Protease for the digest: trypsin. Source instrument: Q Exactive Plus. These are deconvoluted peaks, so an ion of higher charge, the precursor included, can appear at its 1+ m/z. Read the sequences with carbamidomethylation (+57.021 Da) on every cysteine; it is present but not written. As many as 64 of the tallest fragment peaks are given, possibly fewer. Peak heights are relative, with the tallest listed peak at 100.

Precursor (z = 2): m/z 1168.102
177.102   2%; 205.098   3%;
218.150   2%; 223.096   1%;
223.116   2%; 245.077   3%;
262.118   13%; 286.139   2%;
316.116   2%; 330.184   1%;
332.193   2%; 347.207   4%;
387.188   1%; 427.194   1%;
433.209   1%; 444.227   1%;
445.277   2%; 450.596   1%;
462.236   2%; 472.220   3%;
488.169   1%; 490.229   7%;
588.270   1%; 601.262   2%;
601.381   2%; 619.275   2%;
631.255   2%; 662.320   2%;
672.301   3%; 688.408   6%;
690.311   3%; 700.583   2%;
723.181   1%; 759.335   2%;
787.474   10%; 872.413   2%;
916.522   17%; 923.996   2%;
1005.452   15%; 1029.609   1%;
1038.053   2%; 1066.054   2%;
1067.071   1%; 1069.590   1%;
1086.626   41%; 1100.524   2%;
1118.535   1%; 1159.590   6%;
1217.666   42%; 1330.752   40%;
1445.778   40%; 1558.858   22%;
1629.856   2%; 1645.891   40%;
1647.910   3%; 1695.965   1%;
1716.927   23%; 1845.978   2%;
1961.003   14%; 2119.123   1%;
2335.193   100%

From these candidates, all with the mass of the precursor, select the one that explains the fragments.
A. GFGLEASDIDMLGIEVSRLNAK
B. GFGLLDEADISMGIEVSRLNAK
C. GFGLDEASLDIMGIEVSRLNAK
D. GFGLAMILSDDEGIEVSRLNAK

Answer: C

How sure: 0.99
Identified fragments: [(2335.193, "precursor"), (1217.666, "y11"), (1086.626, "y10"), (1645.891, "y15"), (1445.778, "y13"), (1330.752, "y12"), (1716.927, "y16"), (1558.858, "y14"), (916.522, "y8"), (1005.452, "b10"), (1961.003, "y18"), (262.118, "b3"), (787.474, "y7"), (490.229, "b5"), (688.408, "y6"), (1159.590, "precursor-NH3++"), (205.098, "b2"), (245.077, "int(DE)"), (472.220, "b5-H2O"), (690.311, "b7"), (672.301, "b7-H2O"), (332.193, "y3"), (1845.978, "y17"), (872.413, "b9-H2O"), (316.116, "int(DEA)"), (1066.054, "y20++"), (445.277, "y4"), (601.381, "y5"), (462.236, "a5"), (1100.524, "b11-H2O"), (601.262, "b6-H2O"), (218.150, "y2"), (177.102, "a2"), (759.335, "b8-H2O"), (286.139, "int(GLD)"), (619.275, "b6"), (433.209, "int(FGLD)"), (1118.535, "b11"), (1069.590, "y10-NH3"), (1029.609, "y9"), (387.188, "int(ASLD)")]